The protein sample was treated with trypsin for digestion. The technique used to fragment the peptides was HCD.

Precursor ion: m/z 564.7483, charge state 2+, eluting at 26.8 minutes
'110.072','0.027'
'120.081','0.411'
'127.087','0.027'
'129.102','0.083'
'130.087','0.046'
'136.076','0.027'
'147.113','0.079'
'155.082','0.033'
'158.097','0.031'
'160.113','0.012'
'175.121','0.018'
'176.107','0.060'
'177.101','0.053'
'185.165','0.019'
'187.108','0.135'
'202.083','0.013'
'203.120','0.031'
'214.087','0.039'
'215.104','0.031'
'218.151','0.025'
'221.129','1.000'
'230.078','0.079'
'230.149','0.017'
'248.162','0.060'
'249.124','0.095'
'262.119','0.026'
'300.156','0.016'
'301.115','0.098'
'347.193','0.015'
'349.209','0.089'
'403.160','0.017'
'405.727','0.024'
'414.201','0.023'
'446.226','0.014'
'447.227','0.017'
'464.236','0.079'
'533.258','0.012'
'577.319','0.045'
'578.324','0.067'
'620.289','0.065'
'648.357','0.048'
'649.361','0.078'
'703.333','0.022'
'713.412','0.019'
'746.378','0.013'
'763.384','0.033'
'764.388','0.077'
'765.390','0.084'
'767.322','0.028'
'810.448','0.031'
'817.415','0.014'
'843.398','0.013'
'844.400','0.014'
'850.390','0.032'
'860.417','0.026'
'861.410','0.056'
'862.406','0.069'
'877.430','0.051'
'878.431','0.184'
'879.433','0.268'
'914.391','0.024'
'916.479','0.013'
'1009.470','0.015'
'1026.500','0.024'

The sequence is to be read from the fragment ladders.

Precursor: m/z 564.7483; charge: 2+; neutral mass: 1127.482 Da.

y series, C-terminal residue first, counted from water plus a proton (19.018):
y1 147.113: +128.095 = K
y2 218.151: +71.038 = A
y3 347.193: +129.042 = E
y(n) 533.258: +186.065 = possibly W, or A + D, or E + G
y(n) 620.289: +87.031 = S
y(n) 767.322: +147.033 = M(+15.99)
y(n) 914.391: +147.069 = F
From the end of the y ladder to the whole peptide (MH+): 214.10 = possibly D + V

From these steps alone: [214.10]FM[+15.9949]S[186.065]EAK.

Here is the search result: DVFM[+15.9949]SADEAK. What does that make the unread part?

Gap 214.10 -> DV (214.095)
Gap 186.065 -> AD (186.064)
The peptide's calculated mass is 1127.480 Da.

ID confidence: confident
Ion assignments: {"y1": 147.113, "y2": 218.151, "y3": 347.193, "y5": 533.258, "y6": 620.289, "y7": 767.322, "y8": 914.391, "b2": 215.104, "y1-H2O": 129.102, "y1-NH3": 130.087, "y8-CH4SO": 850.390, "a2": 187.108, "immonium F": 120.081}
Probable co-eluting peptide: TFNDALDTTK (2+), giving y2 248.162, b2 249.124, y3 349.209, y4 464.236, y5 577.319, y6 648.357, y7 763.384, y8 877.430